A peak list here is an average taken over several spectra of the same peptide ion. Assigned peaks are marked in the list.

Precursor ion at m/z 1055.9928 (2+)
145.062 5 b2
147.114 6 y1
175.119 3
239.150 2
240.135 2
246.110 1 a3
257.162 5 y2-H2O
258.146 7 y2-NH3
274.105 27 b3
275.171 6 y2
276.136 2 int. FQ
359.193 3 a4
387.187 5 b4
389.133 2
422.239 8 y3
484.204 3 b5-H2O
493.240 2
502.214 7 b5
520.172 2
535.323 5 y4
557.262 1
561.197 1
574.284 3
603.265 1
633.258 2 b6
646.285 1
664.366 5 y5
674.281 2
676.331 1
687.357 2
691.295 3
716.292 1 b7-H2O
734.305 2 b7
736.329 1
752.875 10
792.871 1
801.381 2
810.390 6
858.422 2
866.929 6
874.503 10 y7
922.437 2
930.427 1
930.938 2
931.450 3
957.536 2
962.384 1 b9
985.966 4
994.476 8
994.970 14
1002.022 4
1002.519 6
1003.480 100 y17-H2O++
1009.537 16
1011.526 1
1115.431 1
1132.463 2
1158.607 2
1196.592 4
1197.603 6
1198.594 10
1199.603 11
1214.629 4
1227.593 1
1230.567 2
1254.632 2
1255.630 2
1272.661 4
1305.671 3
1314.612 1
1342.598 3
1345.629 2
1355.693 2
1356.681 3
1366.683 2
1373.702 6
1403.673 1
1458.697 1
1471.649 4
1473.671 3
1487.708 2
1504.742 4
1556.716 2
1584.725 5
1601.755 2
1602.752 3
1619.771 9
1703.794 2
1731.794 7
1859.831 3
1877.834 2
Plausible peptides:
1) SGEIDMTNNSM[Carbamidomethyl]PIELFQK (99%)
PTMs: carbamidomethylation on M11
Formula: C89H143N23O32S2
Protein: Periplasmic oligopeptide-binding protein OppA (oppA, P23843)
Residues: 264-281
Protein's organism: Escherichia coli

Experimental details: organism=Escherichia coli. Peptide fragmentation: HCD.